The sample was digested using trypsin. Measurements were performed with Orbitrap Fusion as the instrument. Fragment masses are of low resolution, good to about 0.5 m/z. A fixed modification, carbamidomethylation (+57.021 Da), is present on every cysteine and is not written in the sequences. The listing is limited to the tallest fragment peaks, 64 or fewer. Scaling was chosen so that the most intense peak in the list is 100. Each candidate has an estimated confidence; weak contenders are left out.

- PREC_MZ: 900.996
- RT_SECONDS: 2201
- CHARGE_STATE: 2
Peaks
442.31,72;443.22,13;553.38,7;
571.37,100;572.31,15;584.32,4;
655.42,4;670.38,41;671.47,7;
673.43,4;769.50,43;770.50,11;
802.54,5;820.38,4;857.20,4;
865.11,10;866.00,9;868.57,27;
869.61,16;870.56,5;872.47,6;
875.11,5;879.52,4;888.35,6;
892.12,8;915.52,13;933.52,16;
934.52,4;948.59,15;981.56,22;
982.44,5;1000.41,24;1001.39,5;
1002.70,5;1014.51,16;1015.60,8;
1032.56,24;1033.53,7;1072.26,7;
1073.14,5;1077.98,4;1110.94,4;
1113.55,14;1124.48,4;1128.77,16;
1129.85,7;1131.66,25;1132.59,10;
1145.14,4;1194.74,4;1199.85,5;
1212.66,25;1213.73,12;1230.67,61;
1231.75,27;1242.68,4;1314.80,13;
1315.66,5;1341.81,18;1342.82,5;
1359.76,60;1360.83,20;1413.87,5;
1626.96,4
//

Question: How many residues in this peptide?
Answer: Residues: 18.

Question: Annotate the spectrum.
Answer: 571.37 = y5, 442.31 = y4, 1230.67 = b13, 1359.76 = b14, 769.50 = y7, 670.38 = y6, 1231.75 = b13 M+1, 868.57 = y8, 1131.66 = b12, 1212.66 = b13-H2O, 1032.56 = b11, 981.56 = y9, 1360.83 = b14 M+1, 1341.81 = b14-H2O, 933.52 = b10, 1014.51 = b11-H2O, 1128.77 = y10, 869.61 = y8 M+1, 572.31 = y5 M+1, 1113.55 = b12-H2O, 915.52 = b10-H2O, 1314.80 = y12, 443.22 = y4 M+1, 1213.73 = b13-H2O M+1, 770.50 = y7 M+1, 1132.59 = b12 M+1, 1015.60 = b11-H2O M+1, 892.12 = precursor-H2O(2+), 1033.53 = b11 M+1, 1129.85 = y10 M+1, 553.38 = y5-H2O, 671.47 = y6 M+1, 872.47 = y17(2+), 802.54 = b9-H2O, 1413.87 = y13, 1315.66 = y12 M+1, 1199.85 = y11, 1342.82 = b14-H2O M+1, 982.44 = y9 M+1, 673.43 = b8, 934.52 = b10 M+1, 1626.96 = b17, 584.32 = b7-H2O, 820.38 = b9, 655.42 = b8-H2O

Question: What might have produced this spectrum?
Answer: GTASAVDAFIVVVEPGIR
How sure: 99%

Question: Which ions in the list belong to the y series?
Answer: y4, y5, y6, y7, y8, y9, y10, y11, y12, y13 and y17.

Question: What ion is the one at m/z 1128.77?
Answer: The peak at m/z 1128.77 belongs to y10, i.e. the last 10 residues (FIVVVEPGIR), charge 1+.

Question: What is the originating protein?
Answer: Carbon monoxide dehydrogenase (B2M23_08405, A0AAC9W347), residues 153 to 170.

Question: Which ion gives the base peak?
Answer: m/z 571.37 corresponds to y5, i.e. the last 5 residues (EPGIR), charge 1+.